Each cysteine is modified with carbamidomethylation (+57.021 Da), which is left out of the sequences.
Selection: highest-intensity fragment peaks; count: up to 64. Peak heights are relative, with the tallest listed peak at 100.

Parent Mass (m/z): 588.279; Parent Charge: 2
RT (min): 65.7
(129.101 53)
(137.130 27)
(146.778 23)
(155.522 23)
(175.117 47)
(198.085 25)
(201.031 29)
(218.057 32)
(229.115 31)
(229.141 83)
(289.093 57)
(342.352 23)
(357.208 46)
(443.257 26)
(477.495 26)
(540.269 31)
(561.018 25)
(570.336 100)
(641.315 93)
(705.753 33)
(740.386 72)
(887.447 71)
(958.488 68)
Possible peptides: {"GCAFVTYTTR": "99%"}
Modifications: only the fixed ones
Formula: C51H78N14O16S
Calculated mass: 1174.5441 Da
Bond coverage: 6 of 9
Precursor neutral mass: 1174.543 Da
Stretches of unproven order: G1-C2, Y7-T9
Marked peaks:
(129.101 53) (none)
(137.130 27) (none)
(146.778 23) (none)
(155.522 23) (none)
(175.117 47) (y1)
(198.085 25) (none)
(201.031 29) (none)
(218.057 32) (b2)
(229.115 31) (none)
(229.141 83) (none)
(289.093 57) (b3)
(342.352 23) (none)
(357.208 46) (none)
(443.257 26) (none)
(477.495 26) (none)
(540.269 31) (y4)
(561.018 25) (none)
(570.336 100) (none)
(641.315 93) (y5)
(705.753 33) (none)
(740.386 72) (y6)
(887.447 71) (y7)
(958.488 68) (y8)

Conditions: Sample details: organism: Nicotiana benthamiana. Proteins were subjected to digestion with trypsin. Note that the data were acquired on Orbitrap Exploris 480 with HCD fragmentation.